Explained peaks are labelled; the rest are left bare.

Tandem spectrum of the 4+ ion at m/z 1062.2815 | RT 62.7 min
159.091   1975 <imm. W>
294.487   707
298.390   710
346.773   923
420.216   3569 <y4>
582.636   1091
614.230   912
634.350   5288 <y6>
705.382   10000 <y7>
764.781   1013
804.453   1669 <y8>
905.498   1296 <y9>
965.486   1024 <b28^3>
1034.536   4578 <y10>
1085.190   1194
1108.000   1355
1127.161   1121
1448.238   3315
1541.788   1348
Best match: GTSVQSIELVLPPHANHHGNTFGGQIMAWMETVATISASR via the M+1 peak (low, 55%)
Precursor neutral mass: 4245.097 Da (M+1 peak)

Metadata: Species sampled: Homo sapiens. Cleaved with trypsin. The spectra were recorded with HCD fragmentation.